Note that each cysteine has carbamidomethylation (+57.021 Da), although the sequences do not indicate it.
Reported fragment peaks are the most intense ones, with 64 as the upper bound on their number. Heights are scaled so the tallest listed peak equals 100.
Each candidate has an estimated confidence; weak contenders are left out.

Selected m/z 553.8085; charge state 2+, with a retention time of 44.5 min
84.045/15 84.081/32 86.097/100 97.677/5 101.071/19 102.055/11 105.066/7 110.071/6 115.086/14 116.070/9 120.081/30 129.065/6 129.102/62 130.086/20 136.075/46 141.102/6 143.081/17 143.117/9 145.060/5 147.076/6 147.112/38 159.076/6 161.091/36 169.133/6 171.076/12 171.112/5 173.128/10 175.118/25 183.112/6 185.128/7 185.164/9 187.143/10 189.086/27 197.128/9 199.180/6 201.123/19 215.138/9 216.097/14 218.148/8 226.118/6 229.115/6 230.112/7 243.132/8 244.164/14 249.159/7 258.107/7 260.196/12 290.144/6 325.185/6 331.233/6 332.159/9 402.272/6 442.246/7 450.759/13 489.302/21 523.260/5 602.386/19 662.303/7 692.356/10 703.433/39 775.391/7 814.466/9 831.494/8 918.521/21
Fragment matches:
147.112 → y1
260.196 → y2
331.233 → y3
402.272 → y4
489.302 → y5
602.386 → y6
703.433 → y7
831.494 → y8
918.521 → y9
189.086 → b2
129.102 → y1-H2O
130.086 → y1-NH3
814.466 → y8-NH3
450.759 → y9-H2O(2+)
171.076 → b2-H2O
258.107 → b3-H2O
161.091 → a2
115.086 → internal AA-CO
143.081 → internal AA
159.076 → internal SA
173.128 → internal LS-CO
183.112 → internal LS-H2O
185.128 → internal AL
187.143 → internal TL-CO
197.128 → internal TL-H2O
201.123 → internal LS
215.138 → internal TL
216.097 → internal SQ
230.112 → internal QT
84.045 → Imm-Q-NH3
84.081 → Imm-K-NH3
86.097 → Imm-L/I
101.071 → Imm-Q
Plausible peptides:
1. TSSQTLSAALK (confidence 0.99)
Modified residues: none
Calculated monoisotopic mass: 1105.5979 Da
Share of listed intensity explained: 68%
Bonds covered: 9 of 10
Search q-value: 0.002
Precursor neutral mass: 1105.602 Da
Peptide ends: one end was not made by the enzyme
Residues the ladder does not order: T1-S2

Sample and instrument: Protease for the digest: trypsin. Acquisition details: instrument Q Exactive Plus, fragmentation HCD.